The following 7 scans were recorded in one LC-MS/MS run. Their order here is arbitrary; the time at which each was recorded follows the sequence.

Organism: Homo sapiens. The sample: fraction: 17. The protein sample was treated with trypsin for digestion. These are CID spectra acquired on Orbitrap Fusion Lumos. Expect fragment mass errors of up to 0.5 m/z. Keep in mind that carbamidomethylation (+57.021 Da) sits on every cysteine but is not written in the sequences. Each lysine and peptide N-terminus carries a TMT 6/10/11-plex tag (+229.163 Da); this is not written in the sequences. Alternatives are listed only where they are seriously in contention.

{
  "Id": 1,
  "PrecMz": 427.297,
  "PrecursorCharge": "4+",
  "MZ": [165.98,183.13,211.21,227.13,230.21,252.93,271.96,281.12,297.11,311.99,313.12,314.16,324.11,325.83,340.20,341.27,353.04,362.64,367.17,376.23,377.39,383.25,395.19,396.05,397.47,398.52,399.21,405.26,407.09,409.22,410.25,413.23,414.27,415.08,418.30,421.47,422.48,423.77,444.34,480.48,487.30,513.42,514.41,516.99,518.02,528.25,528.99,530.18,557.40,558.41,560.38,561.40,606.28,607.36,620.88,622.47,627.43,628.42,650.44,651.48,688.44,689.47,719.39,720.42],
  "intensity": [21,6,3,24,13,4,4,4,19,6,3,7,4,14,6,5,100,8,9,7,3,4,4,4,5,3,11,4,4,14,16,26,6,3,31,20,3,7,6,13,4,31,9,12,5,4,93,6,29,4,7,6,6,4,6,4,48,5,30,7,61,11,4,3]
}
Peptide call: LAVHPLLKK [secure]
Peak annotations:
| m/z | ion |
|---|---|
| 376.23 | y1 |
| 367.17 | y2++ |
| 480.48 | y4++ |
| 528.99 | y5++ |
| 353.04 | y5+++ |
| 513.42 | b3 |
| 650.44 | b4 |
| 325.83 | b4++ |
| 514.41 | b3 isotope |
| 651.48 | b4 isotope |
RT (min): 69.9

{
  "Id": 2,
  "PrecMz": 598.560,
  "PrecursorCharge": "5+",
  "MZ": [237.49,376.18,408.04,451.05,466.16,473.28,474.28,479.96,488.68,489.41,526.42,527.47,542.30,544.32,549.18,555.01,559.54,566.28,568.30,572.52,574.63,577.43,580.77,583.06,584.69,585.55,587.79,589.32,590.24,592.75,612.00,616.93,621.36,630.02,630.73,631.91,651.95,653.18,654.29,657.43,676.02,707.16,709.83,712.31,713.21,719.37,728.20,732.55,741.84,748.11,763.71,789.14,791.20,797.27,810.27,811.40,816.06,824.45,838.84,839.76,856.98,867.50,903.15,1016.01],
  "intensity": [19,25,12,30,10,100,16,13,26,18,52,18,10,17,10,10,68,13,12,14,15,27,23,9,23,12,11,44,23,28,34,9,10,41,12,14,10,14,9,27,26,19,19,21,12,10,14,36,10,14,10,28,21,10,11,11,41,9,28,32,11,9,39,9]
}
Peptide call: APIPQKQEILVEPEPLFGAPK [secure]
Peak annotations:
| m/z | ion |
|---|---|
| 376.18 | y1 |
| 473.28 | y2 |
| 544.32 | y3 |
| 479.96 | y7++ |
| 657.43 | y10++ |
| 707.16 | y11++ |
| 763.71 | y12++ |
| 676.02 | b8++ |
| 732.55 | b9++ |
| 789.14 | b10++ |
| 838.84 | b11++ |
| 903.15 | b12++ |
| 1016.01 | b14++ |
| 526.42 | y3-H2O |
| 474.28 | y2 isotope |
| 527.47 | y3-H2O isotope |
RT (min): 119.1

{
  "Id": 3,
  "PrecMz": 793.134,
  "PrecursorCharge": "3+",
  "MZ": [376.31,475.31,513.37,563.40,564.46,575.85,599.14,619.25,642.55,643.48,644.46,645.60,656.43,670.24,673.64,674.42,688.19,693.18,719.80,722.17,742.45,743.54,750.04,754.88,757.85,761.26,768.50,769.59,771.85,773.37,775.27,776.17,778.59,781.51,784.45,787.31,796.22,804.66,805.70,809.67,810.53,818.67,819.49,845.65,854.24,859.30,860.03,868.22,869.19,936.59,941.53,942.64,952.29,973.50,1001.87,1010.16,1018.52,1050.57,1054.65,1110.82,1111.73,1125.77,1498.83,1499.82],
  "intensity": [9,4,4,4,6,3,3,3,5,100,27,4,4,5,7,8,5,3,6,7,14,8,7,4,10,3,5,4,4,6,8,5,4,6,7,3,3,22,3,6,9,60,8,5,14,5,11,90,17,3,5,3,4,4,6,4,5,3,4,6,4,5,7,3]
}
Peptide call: LGISPLMLAAMNGHVPAVK [secure]
Peak annotations:
| m/z | ion |
|---|---|
| 376.31 | y1 |
| 475.31 | y2 |
| 643.48 | y4 |
| 742.45 | y5 |
| 936.59 | y7 |
| 1050.57 | y8 |
| 784.45 | y13++ |
| 513.37 | b3 |
| 810.53 | b6 |
| 941.53 | b7 |
| 1054.65 | b8 |
| 1125.77 | b9 |
| 563.40 | b9++ |
| 1498.83 | b13 |
| 750.04 | b13++ |
| 818.67 | b14++ |
| 868.22 | b15++ |
| 644.46 | y4 isotope |
| 743.54 | y5 isotope |
| 942.64 | b7 isotope |
| 1499.82 | b13 isotope |
RT (min): 135.9

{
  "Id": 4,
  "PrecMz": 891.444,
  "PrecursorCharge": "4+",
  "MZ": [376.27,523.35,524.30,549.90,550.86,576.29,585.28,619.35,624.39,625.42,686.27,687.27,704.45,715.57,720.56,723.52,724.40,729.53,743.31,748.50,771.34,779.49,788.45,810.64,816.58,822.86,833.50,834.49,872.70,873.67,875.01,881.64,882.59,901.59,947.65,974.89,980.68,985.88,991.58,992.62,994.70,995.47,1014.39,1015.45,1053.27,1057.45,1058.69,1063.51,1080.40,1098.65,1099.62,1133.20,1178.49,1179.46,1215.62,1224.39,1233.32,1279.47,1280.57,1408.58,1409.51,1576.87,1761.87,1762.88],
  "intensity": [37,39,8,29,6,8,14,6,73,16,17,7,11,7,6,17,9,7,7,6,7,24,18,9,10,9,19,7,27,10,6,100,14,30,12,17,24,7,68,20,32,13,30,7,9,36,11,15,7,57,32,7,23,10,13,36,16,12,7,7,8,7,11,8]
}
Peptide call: IFETLGTPTEEQWPDMCSLPDYVTFK [secure]
Peak annotations:
| m/z | ion |
|---|---|
| 376.27 | y1 |
| 523.35 | y2 |
| 624.39 | y3 |
| 723.52 | y4 |
| 1098.65 | y7 |
| 549.90 | y7++ |
| 901.59 | y13++ |
| 994.70 | y14++ |
| 619.35 | b3 |
| 720.56 | b4 |
| 833.50 | b5 |
| 991.58 | b7 |
| 788.45 | b12++ |
| 1761.87 | b13 |
| 881.64 | b13++ |
| 1053.27 | b16++ |
| 1133.20 | b17++ |
| 1233.32 | b19++ |
| 872.70 | b13-H2O++ |
| 1224.39 | b19-H2O++ |
| 524.30 | y2 isotope |
| 625.42 | y3 isotope |
| 724.40 | y4 isotope |
| 834.49 | b5 isotope |
| 992.62 | b7 isotope |
| 1099.62 | y7 isotope |
| 1762.88 | b13 isotope |
RT (min): 157.2

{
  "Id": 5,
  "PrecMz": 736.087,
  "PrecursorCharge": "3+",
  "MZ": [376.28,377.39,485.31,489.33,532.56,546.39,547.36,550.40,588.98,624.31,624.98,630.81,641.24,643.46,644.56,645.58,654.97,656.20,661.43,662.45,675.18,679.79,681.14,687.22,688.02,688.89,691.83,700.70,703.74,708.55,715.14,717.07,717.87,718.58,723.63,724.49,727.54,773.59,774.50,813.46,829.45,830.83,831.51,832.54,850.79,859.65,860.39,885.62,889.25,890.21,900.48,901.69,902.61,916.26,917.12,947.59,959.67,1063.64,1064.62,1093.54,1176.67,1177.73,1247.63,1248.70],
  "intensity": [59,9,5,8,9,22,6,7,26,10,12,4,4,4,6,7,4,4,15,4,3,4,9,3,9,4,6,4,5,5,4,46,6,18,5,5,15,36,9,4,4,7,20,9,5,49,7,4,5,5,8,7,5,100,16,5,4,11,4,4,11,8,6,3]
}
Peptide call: VGDQSLAYIAQGLDGLK [secure]
Peak annotations:
| m/z | ion |
|---|---|
| 376.28 | y1 |
| 489.33 | y2 |
| 546.39 | y3 |
| 661.43 | y4 |
| 774.50 | y5 |
| 831.51 | y6 |
| 959.67 | y7 |
| 829.45 | b6 |
| 900.48 | b7 |
| 1063.64 | b8 |
| 532.56 | b8++ |
| 1176.67 | b9 |
| 588.98 | b9++ |
| 1247.63 | b10 |
| 624.31 | b10++ |
| 717.07 | b12++ |
| 773.59 | b13++ |
| 859.65 | b15++ |
| 916.26 | b16++ |
| 643.46 | y4-H2O |
| 813.46 | y6-H2O |
| 377.39 | y1 isotope |
| 547.36 | y3 isotope |
| 662.45 | y4 isotope |
| 832.54 | y6 isotope |
| 1064.62 | b8 isotope |
| 1177.73 | b9 isotope |
| 1248.70 | b10 isotope |
RT (min): 133.7

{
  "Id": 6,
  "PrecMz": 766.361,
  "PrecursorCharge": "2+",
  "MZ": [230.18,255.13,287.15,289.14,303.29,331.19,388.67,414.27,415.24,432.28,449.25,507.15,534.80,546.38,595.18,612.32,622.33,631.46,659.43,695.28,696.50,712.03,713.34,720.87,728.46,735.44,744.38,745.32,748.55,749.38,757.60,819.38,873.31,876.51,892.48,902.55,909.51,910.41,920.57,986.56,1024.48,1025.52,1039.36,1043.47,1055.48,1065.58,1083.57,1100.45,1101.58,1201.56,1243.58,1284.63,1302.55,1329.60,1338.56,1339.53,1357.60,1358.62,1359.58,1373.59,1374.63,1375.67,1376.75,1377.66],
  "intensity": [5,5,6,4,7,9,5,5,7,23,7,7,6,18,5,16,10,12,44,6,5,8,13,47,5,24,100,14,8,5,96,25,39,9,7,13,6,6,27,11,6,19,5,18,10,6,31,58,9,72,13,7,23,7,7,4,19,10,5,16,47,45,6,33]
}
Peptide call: TTGGICTYCNR [secure]
Peak annotations:
| m/z | ion |
|---|---|
| 289.14 | y2 |
| 449.25 | y3 |
| 612.32 | y4 |
| 713.34 | y5 |
| 873.31 | y6 |
| 986.56 | y7 |
| 1043.47 | y8 |
| 1100.45 | y9 |
| 1201.56 | y10 |
| 331.19 | b1 |
| 432.28 | b2 |
| 546.38 | b4 |
| 659.43 | b5 |
| 819.38 | b6 |
| 920.57 | b7 |
| 1083.57 | b8 |
| 1243.58 | b9 |
| 1357.60 | b10 |
| 595.18 | y4-NH3 |
| 695.28 | y5-H2O |
| 1025.52 | y8-H2O |
| 414.27 | b2-H2O |
| 415.24 | b2-NH3 |
| 902.55 | b7-H2O |
| 1065.58 | b8-H2O |
| 303.29 | a1 |
| 631.46 | a5 |
| 892.48 | a7 |
| 1329.60 | a10 |
| 757.60 | precursor-H2O++ |
| 1101.58 | y9 isotope |
| 1358.62 | b10 isotope |
RT (min): 33.9

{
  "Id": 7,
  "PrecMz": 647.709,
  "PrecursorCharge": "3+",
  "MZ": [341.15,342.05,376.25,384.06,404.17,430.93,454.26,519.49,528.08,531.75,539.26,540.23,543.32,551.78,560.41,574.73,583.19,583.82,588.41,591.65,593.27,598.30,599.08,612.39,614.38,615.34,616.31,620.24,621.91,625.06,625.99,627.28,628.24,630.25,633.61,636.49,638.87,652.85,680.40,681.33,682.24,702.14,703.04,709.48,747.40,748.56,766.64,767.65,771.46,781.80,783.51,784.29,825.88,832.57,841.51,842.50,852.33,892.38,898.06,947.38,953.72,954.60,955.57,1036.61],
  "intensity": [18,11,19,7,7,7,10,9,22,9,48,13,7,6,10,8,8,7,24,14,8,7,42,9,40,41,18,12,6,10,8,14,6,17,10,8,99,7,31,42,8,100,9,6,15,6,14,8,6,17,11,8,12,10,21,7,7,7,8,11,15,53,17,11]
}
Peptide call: SLLGM[Oxidation]LSDLQVYK [secure]
Peak annotations:
| m/z | ion |
|---|---|
| 376.25 | y1 |
| 539.26 | y2 |
| 766.64 | y4 |
| 543.32 | b3 |
| 747.40 | b5 |
| 430.93 | b6++ |
| 947.38 | b7 |
| 531.75 | b8++ |
| 588.41 | b9++ |
| 702.14 | b11++ |
| 783.51 | b12++ |
| 540.23 | y2 isotope |
| 748.56 | b5 isotope |
| 767.65 | y4 isotope |
RT (min): 128.3